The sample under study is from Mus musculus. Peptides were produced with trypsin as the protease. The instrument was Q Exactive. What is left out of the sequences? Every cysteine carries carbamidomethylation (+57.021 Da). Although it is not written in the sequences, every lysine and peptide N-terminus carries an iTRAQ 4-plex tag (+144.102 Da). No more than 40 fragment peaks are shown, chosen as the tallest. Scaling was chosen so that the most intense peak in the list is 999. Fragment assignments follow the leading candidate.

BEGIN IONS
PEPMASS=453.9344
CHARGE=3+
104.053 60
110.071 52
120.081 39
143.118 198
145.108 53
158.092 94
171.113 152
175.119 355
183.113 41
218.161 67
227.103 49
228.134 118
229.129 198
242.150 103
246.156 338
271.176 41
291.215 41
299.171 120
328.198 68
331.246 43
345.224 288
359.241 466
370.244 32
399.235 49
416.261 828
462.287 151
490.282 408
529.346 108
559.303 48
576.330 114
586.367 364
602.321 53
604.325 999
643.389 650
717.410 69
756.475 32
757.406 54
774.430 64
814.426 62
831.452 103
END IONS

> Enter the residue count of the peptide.
12 residues.

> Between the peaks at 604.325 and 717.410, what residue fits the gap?
The gap equals 113.085 and corresponds to leucine or isoleucine (L/I), which has a residue mass of 113.084.

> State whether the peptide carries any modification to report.
No reportable modification.

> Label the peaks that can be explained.
604.325: b4, 416.261: y4, 643.389: y7, 359.241: b2, 490.282: b3, 586.367: y6, 175.119: y1, 246.156: b1, 345.224: y3, 143.118: internal LG-CO, 229.129: y2-NH3, 171.113: internal LG, 462.287: a3, 299.171: internal GGLA, 228.134: internal NL, 576.330: a4, 529.346: y5, 831.452: b7, 242.150: internal GLA, 158.092: y1-NH3, 717.410: b5, 328.198: y3-NH3, 218.161: a1, 774.430: b6, 814.426: b7-NH3, 104.053: imm(M), 757.406: b6-NH3, 145.108: whole tag, 399.235: y4-NH3, 331.246: a2, 756.475: y8

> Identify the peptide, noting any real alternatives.
1. TLMNLGGLAVAR | firm, 99%

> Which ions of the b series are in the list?
b1, b2, b3, b4, b5, b6 and b7.

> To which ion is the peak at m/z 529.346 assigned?
The annotation at m/z 529.346 is y5, which stands for the last 5 residues (LAVAR), charge 1+.

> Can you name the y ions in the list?
y1, y3, y4, y5, y6, y7 and y8.

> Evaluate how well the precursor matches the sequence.
The m/z should be 453.9348 in theory, so the error is -0.9 ppm.